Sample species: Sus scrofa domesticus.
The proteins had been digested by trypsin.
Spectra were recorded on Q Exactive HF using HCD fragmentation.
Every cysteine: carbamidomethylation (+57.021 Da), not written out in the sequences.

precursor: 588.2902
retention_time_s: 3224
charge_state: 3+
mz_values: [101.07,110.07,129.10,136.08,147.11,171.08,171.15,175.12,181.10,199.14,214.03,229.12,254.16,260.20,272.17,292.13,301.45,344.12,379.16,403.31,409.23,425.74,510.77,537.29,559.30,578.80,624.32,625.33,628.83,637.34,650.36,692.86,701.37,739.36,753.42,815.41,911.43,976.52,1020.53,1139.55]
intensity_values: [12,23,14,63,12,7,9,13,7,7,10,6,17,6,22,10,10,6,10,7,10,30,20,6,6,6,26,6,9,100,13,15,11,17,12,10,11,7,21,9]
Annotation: y1 at 175.12, y2 at 272.17, y3 at 409.23, y4 at 537.29, y5 at 624.32, y6 at 739.36, y9 at 1020.53, y9++ at 510.77, y11++ at 637.34, y12++ at 701.37, b8 at 911.43, b10 at 1139.55, y2-H2O at 254.16, y11-NH3++ at 628.83, y12-NH3++ at 692.86, b3-H2O at 344.12, a2 at 171.08, int LD at 229.12, int YQ at 292.13, int SYQ at 379.16, int PRPALD at 650.36, imm(Q) at 101.07, imm(H) at 110.07, imm(Y) at 136.08
Best hit: [-17.0265]-QSYQPRPALDSQHPR
Posterior probability: 99%
PTMs: cyclisation to pyroglutamate on the N-terminus
Intensity explained: 74%
Cleavages seen: 10 of 14
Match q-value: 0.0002
Observed mass: 1761.849 Da
Residues the ladder does not order: Q1-Y3, P5-R6, P7-A8